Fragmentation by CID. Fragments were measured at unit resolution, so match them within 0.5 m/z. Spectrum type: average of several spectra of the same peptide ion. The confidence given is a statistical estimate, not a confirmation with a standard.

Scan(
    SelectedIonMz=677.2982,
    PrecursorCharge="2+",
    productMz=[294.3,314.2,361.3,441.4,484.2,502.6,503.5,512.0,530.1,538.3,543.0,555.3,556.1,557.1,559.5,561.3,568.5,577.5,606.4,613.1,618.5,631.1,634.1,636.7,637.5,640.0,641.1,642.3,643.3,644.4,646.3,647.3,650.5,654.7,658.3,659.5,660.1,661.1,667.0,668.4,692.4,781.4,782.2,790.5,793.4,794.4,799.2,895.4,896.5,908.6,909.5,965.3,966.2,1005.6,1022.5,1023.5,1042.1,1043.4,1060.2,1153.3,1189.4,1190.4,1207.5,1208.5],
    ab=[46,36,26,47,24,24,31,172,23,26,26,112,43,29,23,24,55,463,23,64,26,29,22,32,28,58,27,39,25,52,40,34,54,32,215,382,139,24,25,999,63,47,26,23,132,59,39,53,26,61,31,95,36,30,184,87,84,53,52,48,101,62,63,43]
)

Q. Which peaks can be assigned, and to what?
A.
ion	m/z
y2+	294.3
b3-H2O+	314.2
y3+	441.4
y9++	512.0
y4-NH3+	538.3
y4+	555.3
b6+	561.3
y10++	577.5
precursor-H2O++	668.4
y5+	692.4
b8-H2O+	781.4
y6+	793.4
y6+ iso1	794.4
b9-H2O+	895.4
b9-H2O+ iso1	896.5
y8+	965.3
y8+ iso1	966.2
y9+	1022.5
y9+ iso1	1023.5
b10-NH3+	1043.4
b11-H2O+	1189.4

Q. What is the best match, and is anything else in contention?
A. EAMGGDTHNFFK, secure, 99%

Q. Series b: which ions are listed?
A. b6.